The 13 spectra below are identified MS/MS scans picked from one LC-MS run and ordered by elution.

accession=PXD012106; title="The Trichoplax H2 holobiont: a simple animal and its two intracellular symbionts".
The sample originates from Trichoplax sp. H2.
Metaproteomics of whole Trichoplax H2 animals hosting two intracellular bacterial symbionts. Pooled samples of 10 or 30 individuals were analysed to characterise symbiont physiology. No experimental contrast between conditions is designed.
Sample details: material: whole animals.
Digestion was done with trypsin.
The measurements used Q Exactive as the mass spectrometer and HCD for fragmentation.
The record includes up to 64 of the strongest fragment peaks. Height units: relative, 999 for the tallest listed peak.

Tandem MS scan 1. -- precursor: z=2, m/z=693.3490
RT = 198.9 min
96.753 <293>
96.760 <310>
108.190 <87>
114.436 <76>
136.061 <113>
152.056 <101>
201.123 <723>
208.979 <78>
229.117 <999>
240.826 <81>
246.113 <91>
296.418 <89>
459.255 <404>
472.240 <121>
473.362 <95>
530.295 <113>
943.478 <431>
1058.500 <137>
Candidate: VEVDPNTTAPTNK
Confidence: 0.90
What each peak is: b2 (229.117) | a2 (201.123) | y9 (943.478) | y4 (459.255) | y10 (1058.500) | y9++ (472.240) | y5 (530.295)

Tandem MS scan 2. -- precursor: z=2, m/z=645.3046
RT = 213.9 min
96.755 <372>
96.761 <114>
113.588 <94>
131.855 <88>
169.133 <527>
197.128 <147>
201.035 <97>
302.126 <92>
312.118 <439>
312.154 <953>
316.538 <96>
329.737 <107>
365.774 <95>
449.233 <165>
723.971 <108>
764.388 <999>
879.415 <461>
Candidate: [Acetyl]-GDPVDPAFASSGK
Confidence: 0.90
What each peak is: y8 (764.388) | internal-DPV (312.154) | internal-PV-CO (169.133) | y9 (879.415) | b3 (312.118) | y5 (449.233) | internal-PV (197.128)

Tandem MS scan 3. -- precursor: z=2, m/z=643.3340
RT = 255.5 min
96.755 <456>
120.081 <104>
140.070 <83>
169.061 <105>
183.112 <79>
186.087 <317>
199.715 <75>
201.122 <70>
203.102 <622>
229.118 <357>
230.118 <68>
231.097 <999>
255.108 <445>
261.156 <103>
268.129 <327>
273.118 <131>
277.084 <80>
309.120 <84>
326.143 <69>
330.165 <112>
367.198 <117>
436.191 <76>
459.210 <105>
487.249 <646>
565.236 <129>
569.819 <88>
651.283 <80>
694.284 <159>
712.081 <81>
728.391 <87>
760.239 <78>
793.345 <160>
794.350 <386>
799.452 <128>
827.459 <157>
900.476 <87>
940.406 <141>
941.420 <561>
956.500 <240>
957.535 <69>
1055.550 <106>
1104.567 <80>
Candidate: TEVEVIQPENK
Confidence: 0.99
What each peak is: b2 (231.097) | y4 (487.249) | a2 (203.102) | y8 (956.500) | y7 (827.459) | b3 (330.165) | b4 (459.210) | y2 (261.156) | y6 (728.391)

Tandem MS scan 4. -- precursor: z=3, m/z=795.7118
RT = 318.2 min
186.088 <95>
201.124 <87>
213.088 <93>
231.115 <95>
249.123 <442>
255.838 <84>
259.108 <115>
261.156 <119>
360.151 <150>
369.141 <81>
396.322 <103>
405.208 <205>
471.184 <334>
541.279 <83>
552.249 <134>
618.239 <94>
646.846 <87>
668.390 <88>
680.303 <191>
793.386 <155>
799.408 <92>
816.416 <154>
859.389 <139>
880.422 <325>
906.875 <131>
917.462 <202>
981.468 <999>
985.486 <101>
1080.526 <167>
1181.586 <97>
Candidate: EFTEEQLAAGQTVTSLQM[Oxidation]GSNK
Confidence: 0.90
What each peak is: y9 (981.468) | a2 (249.123) | y8 (880.422) | y4 (405.208) | y6 (680.303) | y10 (1080.526) | y7 (793.386) | b3-H2O (360.151) | b7-H2O (859.389) | y5 (552.249) | y2 (261.156) | b2-H2O (259.108) | y11 (1181.586) | internal-GQ (186.088) | b5-H2O (618.239) | internal-TV (201.124)

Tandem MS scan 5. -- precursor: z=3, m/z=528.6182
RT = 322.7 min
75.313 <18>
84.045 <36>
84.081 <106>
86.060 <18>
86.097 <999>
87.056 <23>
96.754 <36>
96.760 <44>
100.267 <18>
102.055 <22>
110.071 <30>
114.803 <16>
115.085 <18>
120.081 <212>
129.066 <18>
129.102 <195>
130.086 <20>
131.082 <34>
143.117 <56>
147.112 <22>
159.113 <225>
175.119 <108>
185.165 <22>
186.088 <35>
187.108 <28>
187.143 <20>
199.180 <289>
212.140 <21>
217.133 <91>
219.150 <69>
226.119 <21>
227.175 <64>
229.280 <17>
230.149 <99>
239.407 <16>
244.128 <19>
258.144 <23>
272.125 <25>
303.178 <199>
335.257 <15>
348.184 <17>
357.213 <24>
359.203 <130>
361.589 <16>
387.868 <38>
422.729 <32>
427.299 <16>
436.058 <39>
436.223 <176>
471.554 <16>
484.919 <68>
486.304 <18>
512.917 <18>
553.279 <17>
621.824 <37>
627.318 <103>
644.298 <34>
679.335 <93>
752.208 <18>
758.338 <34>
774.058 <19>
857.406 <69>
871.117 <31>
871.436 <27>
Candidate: IIDGVTKVNPEDQR
Confidence: 0.99
What each peak is: L/I immonium (86.097) | a2 (199.180) | y2 (303.178) | y1 (175.119) | K-NH3 immonium (84.081) | internal-TK (230.149) | y12++ (679.335) | y7 (857.406) | b2 (227.175) | y11++ (621.824) | E-H2O immonium (84.045) | y6 (758.338) | y5 (644.298) | internal-DGV (272.125) | N immonium (87.056) | internal-GVT (258.144) | E immonium (102.055) | internal-TK-H2O (212.140)

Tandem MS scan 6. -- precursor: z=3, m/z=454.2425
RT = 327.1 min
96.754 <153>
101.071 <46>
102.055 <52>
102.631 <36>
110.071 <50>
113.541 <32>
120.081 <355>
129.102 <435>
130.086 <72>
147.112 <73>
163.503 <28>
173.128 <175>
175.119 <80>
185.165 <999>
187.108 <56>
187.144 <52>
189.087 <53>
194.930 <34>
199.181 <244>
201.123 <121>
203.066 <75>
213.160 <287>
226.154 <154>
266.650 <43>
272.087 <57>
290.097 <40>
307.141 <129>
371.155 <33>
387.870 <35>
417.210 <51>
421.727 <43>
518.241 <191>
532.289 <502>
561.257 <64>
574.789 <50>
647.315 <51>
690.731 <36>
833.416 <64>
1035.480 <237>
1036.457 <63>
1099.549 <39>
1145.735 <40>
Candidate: VLISDSVDPKC[Carbamidomethyl]K
Confidence: 0.99
What each peak is: a2 (185.165) | y4 (532.289) | y1-H2O (129.102) | b2 (213.160) | y9 (1035.480) | y9++ (518.241) | internal-IS-CO (173.128) | internal-PK (226.154) | y2 (307.141) | internal-IS (201.123) | internal-SD (203.066) | y1 (147.112) | y1-NH3 (130.086) | y7 (833.416) | internal-SDS-H2O (272.087) | internal-SV (187.108) | y5 (647.315) | y7++ (417.210) | y10++ (574.789) | y4++ (266.650) | internal-SDS (290.097)

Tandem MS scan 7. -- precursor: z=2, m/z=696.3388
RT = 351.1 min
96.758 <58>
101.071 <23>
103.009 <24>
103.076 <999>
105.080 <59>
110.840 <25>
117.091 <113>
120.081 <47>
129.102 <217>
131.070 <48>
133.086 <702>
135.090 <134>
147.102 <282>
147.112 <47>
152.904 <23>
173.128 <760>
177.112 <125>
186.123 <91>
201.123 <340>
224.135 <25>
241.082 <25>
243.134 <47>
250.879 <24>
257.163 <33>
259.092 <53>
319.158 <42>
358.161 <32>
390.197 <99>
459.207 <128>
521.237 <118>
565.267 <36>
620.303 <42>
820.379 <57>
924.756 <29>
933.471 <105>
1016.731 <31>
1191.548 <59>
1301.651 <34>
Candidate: TVEEIEAVMAGKD
Confidence: 0.99
What each peak is: a2 (173.128) | b2 (201.123) | b4 (459.207) | y5 (521.237) | y9 (933.471) | y4 (390.197) | y11 (1191.548) | y8 (820.379) | y3 (319.158) | y6 (620.303) | internal-VEE (358.161)

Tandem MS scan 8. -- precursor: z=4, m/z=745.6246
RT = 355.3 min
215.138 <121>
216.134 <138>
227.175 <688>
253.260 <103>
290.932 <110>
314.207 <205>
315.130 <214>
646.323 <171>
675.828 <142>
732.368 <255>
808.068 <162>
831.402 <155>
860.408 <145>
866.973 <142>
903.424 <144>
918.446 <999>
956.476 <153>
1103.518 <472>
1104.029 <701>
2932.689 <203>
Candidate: LISSSASKPSSDQEVITSTAESKAEEAAR
Confidence: 0.90
What each peak is: y27+++ (918.446) | b22++ isotope (1104.029) | b2 (227.175) | b22++ (1103.518) | y14++ (732.368) | b3 (314.207) | y6 (646.323) | y24+++ (831.402) | y25+++ (860.408) | y13++ (675.828) | internal-SK (216.134) | internal-IT (215.138)

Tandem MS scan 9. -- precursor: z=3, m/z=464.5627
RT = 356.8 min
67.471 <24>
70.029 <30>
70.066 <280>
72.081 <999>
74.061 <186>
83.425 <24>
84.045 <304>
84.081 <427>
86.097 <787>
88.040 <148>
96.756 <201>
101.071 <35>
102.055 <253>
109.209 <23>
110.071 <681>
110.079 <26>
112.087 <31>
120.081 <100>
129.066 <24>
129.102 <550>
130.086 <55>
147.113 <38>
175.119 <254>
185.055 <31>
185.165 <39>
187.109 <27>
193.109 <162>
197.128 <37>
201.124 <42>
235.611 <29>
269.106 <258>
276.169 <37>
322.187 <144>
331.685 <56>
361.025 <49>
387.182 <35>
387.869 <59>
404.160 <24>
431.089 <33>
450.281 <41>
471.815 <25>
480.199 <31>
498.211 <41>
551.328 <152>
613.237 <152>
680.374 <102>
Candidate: HMTQDVETKFR
Confidence: 0.99
What each peak is: V immonium (72.081) | H immonium (110.071) | K-NH3 immonium (84.081) | E-H2O immonium (84.045) | b2 (269.106) | y1 (175.119) | E immonium (102.055) | T immonium (74.061) | y4 (551.328) | b5 (613.237) | D immonium (88.040) | y2 (322.187) | y5 (680.374) | F immonium (120.081) | y5-H2O++ (331.685) | y3 (450.281) | b4 (498.211) | y4++ (276.169) | Q immonium (101.071) | R-NH3 immonium (112.087) | b4-H2O (480.199)

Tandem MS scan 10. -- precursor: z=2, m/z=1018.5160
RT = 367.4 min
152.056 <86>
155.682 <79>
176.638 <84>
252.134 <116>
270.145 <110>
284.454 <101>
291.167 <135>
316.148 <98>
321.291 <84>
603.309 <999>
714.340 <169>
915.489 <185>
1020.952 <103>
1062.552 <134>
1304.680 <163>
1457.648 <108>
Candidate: VTSLDSELEFAIQPNTSGK
Confidence: 0.90
What each peak is: b6 (603.309) | y9 (915.489) | b7-H2O (714.340) | y12 (1304.680) | y3 (291.167) | y10 (1062.552) | b3-H2O (270.145) | internal-SLD (316.148)

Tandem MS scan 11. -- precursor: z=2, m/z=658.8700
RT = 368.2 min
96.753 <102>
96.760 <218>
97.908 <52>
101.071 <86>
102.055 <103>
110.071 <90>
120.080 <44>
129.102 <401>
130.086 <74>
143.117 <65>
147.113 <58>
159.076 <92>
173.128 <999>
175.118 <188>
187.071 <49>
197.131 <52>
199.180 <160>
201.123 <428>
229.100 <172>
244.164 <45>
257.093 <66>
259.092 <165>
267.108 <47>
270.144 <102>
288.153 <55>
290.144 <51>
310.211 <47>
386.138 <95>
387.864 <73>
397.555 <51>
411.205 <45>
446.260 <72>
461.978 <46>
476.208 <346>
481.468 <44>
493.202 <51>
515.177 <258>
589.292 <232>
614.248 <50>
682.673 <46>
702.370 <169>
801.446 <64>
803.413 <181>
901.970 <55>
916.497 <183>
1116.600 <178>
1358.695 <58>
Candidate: TVSLLLEDGLEK
Confidence: 0.99
What each peak is: a2 (173.128) | b2 (201.123) | y1-H2O (129.102) | y8 (916.497) | y7 (803.413) | E immonium (102.055) | b3-H2O (270.144) | y1-NH3 (130.086) | y4 (446.260) | y1 (147.113) | b3 (288.153)

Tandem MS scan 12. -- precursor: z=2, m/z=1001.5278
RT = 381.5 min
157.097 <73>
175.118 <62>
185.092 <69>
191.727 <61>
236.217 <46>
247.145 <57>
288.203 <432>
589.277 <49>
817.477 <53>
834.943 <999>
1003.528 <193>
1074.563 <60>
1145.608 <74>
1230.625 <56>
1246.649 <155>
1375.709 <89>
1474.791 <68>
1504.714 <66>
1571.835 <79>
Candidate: FVSPPVETAAGESLTLDLR
Confidence: 0.99
What each peak is: y16++ (834.943) | y2 (288.203) | y9 (1003.528) | y12 (1246.649) | y13 (1375.709) | y15 (1571.835) | y11 (1145.608) | internal-SP-CO (157.097) | internal-SP (185.092) | y14 (1474.791) | y1 (175.118) | y10 (1074.563) | b2 (247.145) | y7 (817.477)

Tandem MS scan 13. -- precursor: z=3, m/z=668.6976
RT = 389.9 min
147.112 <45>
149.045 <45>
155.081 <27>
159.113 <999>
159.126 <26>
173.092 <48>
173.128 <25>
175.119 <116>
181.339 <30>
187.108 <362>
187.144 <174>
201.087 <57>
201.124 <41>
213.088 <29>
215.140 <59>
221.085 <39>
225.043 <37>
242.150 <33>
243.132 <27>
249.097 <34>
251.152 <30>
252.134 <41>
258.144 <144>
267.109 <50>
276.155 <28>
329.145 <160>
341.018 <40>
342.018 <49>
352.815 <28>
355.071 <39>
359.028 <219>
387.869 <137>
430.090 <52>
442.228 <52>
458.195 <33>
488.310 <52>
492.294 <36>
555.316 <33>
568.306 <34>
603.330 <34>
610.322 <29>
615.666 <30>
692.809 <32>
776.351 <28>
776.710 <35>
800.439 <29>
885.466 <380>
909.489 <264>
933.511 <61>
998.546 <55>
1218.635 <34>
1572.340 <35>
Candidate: SVAEQIIQHLPANDVLEK
Confidence: 0.99
What each peak is: a2 (159.113) | y8 (885.466) | b2 (187.108) | y16++ (909.489) | internal-AEQ (329.145) | b3 (258.144) | internal-LE-CO (215.140) | internal-AE (201.087) | y9 (998.546) | internal-AEQI (442.228) | y4 (488.310) | internal-AE-CO (173.092) | y1 (147.112) | internal-IIQH (492.294) | y5 (603.330) | y10++ (568.306) | internal-QI (242.150) | y14-H2O++ (800.439) | b6-H2O (610.322) | y2 (276.155) | internal-LE (243.132)